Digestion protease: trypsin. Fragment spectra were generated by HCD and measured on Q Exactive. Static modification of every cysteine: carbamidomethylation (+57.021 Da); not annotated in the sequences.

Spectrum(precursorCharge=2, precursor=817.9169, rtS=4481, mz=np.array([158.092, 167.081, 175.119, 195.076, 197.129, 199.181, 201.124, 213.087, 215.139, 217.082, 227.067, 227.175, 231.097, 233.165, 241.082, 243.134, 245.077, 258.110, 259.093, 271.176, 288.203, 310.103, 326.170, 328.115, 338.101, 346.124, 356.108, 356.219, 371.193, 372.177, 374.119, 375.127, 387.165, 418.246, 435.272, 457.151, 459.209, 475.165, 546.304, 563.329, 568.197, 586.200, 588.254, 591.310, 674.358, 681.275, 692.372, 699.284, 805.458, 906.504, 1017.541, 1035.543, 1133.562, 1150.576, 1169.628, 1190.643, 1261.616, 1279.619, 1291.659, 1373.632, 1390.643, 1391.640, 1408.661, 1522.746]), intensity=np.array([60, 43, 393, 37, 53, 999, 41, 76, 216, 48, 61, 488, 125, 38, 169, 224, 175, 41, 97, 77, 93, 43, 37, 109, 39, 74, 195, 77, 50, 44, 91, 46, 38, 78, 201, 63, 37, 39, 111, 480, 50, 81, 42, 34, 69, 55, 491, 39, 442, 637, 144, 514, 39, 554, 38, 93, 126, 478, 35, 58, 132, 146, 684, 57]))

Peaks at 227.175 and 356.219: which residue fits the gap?
The observed gap, 129.044, agrees with the residue mass of glutamate (E), 129.043.

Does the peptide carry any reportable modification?
No modifications to list.

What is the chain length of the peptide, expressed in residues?
The peptide has 13 residues.

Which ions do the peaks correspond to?
y1-NH3 = 158.09; y1 = 175.12; TL-H2O internal = 197.13; a2 = 199.18; ET-H2O internal = 213.09; TL internal = 215.14; ED-CO internal = 217.08; ED-H2O internal = 227.07; b2 = 227.18; ET internal = 231.10; EE-H2O internal = 241.08; LE internal = 243.13; ED internal = 245.08; EQ internal = 258.11; EE internal = 259.09; y2-NH3 = 271.18; y2 = 288.20; DET-H2O internal = 328.12; DET internal = 346.12; EED-H2O internal = 356.11; b3 = 356.22; LEQ internal = 371.19; LEE internal = 372.18; EED internal = 374.12; y3-NH3 = 418.25; y3 = 435.27; DETL internal = 459.21; EDET internal = 475.17; y4-NH3 = 546.30; y4 = 563.33; y5-H2O = 674.36; y5 = 692.37; y6 = 805.46; y7 = 906.50; y8-H2O = 1017.54; y8 = 1035.54; y9 = 1150.58; y10-H2O = 1261.62; y10 = 1279.62; y11-H2O = 1390.64; y11-NH3 = 1391.64; y11 = 1408.66

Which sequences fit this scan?
1. LLEEDETLEQFLR: 0.99

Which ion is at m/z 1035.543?
The ion at m/z 1035.543 is y8, corresponding to the last 8 residues (ETLEQFLR), charge 1+.

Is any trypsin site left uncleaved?
No missed cleavages.